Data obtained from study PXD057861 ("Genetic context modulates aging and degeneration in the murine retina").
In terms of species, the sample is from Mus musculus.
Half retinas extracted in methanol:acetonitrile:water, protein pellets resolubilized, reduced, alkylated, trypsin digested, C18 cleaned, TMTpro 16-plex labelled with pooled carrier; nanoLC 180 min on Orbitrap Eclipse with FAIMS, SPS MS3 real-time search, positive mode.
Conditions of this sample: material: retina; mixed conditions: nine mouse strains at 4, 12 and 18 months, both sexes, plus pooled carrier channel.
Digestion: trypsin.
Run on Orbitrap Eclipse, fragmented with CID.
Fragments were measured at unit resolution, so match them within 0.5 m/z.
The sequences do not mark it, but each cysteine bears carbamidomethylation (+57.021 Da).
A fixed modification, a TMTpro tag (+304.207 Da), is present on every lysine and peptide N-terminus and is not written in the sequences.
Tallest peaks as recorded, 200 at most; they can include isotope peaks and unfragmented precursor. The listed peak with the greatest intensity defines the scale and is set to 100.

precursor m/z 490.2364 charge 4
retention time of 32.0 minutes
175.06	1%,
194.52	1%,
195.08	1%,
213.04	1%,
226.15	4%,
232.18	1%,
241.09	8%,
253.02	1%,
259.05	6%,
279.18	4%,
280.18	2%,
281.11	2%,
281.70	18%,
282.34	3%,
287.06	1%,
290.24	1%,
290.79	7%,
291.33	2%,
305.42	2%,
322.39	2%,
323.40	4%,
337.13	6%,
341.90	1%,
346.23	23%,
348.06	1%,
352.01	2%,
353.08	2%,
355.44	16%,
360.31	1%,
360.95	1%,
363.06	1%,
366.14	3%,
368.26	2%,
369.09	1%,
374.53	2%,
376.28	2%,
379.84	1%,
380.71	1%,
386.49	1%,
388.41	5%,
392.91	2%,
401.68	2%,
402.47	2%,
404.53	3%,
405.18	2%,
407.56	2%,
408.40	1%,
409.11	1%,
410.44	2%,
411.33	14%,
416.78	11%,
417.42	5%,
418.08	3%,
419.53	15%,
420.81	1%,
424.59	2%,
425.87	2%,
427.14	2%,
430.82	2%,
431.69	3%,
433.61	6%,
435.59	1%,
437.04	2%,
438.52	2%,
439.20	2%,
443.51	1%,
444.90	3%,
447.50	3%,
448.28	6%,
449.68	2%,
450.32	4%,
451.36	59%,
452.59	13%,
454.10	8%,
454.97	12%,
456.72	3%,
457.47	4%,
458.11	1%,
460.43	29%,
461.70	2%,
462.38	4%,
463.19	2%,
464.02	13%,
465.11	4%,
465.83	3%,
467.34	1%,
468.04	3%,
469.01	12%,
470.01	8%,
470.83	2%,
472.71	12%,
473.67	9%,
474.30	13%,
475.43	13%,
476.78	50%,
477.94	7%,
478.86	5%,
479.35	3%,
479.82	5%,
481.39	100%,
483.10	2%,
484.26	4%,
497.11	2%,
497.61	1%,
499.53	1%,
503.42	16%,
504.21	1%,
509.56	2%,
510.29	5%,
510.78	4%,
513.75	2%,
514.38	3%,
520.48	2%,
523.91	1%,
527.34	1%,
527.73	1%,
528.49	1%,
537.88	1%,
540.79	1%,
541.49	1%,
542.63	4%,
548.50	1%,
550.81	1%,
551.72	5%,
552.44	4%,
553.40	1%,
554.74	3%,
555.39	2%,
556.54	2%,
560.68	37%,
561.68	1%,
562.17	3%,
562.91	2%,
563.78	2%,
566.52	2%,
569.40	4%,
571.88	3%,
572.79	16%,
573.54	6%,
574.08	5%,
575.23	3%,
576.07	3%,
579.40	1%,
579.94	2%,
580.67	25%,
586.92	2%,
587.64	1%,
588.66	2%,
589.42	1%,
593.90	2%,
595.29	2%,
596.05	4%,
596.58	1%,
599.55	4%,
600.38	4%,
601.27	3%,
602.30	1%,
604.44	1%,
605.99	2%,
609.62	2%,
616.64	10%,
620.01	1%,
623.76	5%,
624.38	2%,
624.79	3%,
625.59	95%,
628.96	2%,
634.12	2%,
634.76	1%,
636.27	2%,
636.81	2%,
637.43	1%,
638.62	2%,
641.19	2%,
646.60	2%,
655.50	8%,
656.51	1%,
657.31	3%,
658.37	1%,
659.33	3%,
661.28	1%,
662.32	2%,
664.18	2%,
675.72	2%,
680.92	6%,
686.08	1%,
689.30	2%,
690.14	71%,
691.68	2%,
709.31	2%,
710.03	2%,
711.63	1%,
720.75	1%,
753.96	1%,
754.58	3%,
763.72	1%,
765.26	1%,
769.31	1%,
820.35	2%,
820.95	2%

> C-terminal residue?
Lysine, K.

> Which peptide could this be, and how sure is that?
HNMCGDTEEEK
Posterior probability: 98%

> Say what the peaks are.
355.44 y3++, 451.36 y1, 560.68 b7++, 625.59 b8++, 690.14 b9++

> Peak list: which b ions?
b7, b8 and b9.